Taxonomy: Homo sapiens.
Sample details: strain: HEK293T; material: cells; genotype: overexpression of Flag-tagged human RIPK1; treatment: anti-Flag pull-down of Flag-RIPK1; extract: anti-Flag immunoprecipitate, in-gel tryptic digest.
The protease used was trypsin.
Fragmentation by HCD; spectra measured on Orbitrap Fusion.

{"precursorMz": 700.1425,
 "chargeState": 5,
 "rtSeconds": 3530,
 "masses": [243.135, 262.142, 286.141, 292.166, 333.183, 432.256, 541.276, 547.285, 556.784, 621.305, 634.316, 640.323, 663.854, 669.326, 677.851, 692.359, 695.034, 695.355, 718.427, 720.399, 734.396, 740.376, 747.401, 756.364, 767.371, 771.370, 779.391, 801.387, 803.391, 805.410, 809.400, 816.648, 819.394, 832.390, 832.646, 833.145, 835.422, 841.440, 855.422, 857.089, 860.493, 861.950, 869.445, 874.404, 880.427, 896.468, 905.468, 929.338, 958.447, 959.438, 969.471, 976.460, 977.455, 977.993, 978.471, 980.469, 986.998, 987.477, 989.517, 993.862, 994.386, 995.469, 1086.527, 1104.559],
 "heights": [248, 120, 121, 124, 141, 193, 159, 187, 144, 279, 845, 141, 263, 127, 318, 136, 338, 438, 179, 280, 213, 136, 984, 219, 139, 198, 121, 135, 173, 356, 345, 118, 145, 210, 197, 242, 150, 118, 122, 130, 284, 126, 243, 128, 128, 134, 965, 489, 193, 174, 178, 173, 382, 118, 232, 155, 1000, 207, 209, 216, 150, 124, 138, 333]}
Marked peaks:
ion	m/z
y2	262.142
b3	286.141
y3	333.183
y6	756.364
y19+++	771.370
y7	855.422
y14++	874.404
y8	969.471
y16++	995.469
b19-H2O++	1086.527
Rank 1: GIDFKEDGN(-nh3)ILGHKLEYNYNSHNVYIM(ox)ADK, 15%; or GIDFKEDGNILGHKLEYN(-nh3)YNSHNVYIM(ox)ADK, 5%; or GIDFKEDGNILGHKLEYNYN(-nh3)SHNVYIM(ox)ADK, 5%